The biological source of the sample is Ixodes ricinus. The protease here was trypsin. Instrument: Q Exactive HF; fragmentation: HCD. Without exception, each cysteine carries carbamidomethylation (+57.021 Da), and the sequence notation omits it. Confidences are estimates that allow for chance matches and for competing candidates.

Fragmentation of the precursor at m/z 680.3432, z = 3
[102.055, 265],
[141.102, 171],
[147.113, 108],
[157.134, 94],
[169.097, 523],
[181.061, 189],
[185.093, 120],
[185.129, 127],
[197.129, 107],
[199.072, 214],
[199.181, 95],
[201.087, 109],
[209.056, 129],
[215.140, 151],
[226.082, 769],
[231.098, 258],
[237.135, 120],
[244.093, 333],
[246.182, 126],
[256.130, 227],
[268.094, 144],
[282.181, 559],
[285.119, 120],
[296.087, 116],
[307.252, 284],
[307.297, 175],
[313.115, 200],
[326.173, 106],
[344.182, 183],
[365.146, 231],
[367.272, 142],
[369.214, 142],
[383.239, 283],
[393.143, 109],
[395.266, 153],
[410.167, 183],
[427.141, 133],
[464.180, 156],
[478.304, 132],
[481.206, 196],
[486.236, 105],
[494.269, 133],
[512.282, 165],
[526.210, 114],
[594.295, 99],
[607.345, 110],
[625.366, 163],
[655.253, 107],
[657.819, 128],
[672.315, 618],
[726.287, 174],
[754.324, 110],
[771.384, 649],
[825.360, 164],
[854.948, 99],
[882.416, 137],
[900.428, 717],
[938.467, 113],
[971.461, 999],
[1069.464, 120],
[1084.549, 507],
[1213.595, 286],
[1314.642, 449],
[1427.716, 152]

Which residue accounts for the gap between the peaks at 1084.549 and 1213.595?
The distance between the peaks is 129.046, which fits the residue mass of glutamate (E), 129.043.

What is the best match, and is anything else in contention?
ENSPALLTELAEVCEHVK (99%)

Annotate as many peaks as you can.
102.055 is a1; 141.102 is int PA-28; 147.113 is y1; 157.134 is int AL-28; 169.097 is int PA; 185.093 is int SP; 185.129 is int AL; 197.129 is int LT-18; 201.087 is int AE; 215.140 is int LT; 226.082 is b2-18; 231.098 is int TE; 237.135 is int HV; 244.093 is b2; 246.182 is y2; 256.130 is int SPA; 282.181 is int PAL; 313.115 is b3-18; 326.173 is int LTE-18; 344.182 is int LTE; 369.214 is int SPAL; 383.239 is y3; 395.266 is int PALL; 410.167 is b4-18; 427.141 is int CEH; 481.206 is b5-18; 486.236 is y8^2; 494.269 is y4-18; 512.282 is y4; 526.210 is int VCEH; 594.295 is b6-18; 657.819 is y11^2; 672.315 is y5; 771.384 is y6; 854.948 is y15^2; 882.416 is y7-18; 900.428 is y7; 971.461 is y8; 1084.549 is y9; 1213.595 is y10; 1314.642 is y11; 1427.716 is y12

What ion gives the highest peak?
m/z 971.461 is due to y8, that is, the last 8 residues (AEVCEHVK), charge 1+.